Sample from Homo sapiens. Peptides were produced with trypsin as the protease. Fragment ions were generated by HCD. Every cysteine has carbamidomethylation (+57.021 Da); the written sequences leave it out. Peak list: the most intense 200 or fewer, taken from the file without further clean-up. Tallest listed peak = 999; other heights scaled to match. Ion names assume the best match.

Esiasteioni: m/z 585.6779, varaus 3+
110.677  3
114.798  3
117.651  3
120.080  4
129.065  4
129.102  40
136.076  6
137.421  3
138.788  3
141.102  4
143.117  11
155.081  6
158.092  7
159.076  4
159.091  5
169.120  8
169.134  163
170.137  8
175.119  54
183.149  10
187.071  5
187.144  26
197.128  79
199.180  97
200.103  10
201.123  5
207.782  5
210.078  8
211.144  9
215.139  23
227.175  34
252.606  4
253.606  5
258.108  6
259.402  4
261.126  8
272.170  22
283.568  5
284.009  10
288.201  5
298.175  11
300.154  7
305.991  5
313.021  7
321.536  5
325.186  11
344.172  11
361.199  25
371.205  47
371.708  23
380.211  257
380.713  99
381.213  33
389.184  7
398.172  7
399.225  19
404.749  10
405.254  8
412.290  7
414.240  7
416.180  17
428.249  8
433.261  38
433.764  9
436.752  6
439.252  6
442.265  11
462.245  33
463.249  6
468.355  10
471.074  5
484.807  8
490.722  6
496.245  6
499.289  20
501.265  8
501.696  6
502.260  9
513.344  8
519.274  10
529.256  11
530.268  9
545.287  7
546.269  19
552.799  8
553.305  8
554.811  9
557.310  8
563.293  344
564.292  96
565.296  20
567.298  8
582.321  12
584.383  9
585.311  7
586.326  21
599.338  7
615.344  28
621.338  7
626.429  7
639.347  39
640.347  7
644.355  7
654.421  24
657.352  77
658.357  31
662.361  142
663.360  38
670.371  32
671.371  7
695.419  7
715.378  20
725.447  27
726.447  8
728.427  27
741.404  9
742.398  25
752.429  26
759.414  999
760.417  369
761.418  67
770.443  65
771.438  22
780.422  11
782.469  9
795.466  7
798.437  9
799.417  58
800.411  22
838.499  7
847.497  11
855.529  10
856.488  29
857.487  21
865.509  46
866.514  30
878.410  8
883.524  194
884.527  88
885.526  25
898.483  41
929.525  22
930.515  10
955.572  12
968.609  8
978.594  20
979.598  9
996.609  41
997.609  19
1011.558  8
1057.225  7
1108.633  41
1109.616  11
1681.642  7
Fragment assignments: 175.12 is y1 | 361.20 is y2 | 462.25 is y3 | 563.29 is y4 | 662.36 is y5 | 759.41 is y6 | 380.21 is y6^2 | 436.75 is y7^2 | 929.53 is y8 | 227.18 is b2 | 468.36 is b4 | 654.42 is b6 | 883.52 is b9 | 442.27 is b9^2 | 996.61 is b10 | 158.09 is y1-NH3 | 344.17 is y2-NH3 | 545.29 is y4-H2O | 546.27 is y4-NH3 | 644.36 is y5-H2O | 741.40 is y6-H2O | 371.21 is y6-H2O^2 | 169.13 is b3-H2O^2 | 404.75 is b8-H2O^2 | 865.51 is b9-H2O | 433.26 is b9-H2O^2 | 978.59 is b10-H2O | 199.18 is a2 | 855.53 is a9 | 968.61 is a10 | 159.08 is int TG | 183.15 is int IP-CO | 187.07 is int DA | 197.13 is int PV | 201.12 is int VT | 211.14 is int IP | 258.11 is int DAA | 298.18 is int PVT | 300.15 is int IDA | 389.18 is int TTW | 399.23 is int PVTT | 428.25 is int KIDA | 159.09 is immonium W | 371.71 is y6-H2O^2 isotope | 380.71 is y6^2 isotope | 381.21 is y6^2 2nd isotope | 405.25 is b8-H2O^2 isotope | 433.76 is b9-H2O^2 isotope | 463.25 is y3 isotope | 564.29 is y4 isotope | 565.30 is y4 2nd isotope | 663.36 is y5 isotope | 760.42 is y6 isotope | 761.42 is y6 2nd isotope | 866.51 is b9-H2O isotope | 884.53 is b9 isotope | 885.53 is b9 2nd isotope | 979.60 is b10-H2O isotope | 997.61 is b10 isotope
Interpretation: LIKIDAATGIPVTTWR
Posterior probability: 99%
Next best: none found
Calculated mass: 1754.0091 Da; Precursor error: +1.6 ppm; Matched intensity: 75%; Protein: Fermitin family homolog 1 (FERMT1, Q9BQL6); Location: 590-605; Protein's organism: Homo sapiens; Residues the ladder does not order: K3-I4, D5-A6, A7-T8